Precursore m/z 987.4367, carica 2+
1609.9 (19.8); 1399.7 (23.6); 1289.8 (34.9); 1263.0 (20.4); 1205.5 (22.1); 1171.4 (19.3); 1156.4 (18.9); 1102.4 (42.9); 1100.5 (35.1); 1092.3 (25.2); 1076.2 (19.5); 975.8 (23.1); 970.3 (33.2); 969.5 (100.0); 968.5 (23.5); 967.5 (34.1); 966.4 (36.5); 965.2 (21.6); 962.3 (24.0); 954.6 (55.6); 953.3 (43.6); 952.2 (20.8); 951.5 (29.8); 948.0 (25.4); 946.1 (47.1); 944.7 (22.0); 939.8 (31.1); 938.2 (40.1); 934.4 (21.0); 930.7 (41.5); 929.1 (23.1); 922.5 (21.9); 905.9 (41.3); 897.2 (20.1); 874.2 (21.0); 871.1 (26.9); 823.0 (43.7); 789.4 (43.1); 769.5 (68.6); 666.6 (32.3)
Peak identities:
m/z 769.5: y6
m/z 874.2: b8
m/z 952.2: y16^2
m/z 953.3: y8
m/z 1092.3: b10
m/z 1100.5: y9
m/z 1171.4: y10
m/z 1205.5: b11
m/z 1399.7: y12
Putative peptide: ADC(cam)LDDLAFAIM(ox)QEMSK [more likely than not, 80%]; ADC(cam)LDDLAFAIMQEM(ox)SK [less likely, 15%]
The doubt is over which residue is modified.
Measured neutral mass: 1972.859 Da

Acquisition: Peptides were generated by digestion with trypsin. Precursors were fragmented using CID. Expect fragment mass errors of up to 0.5 m/z.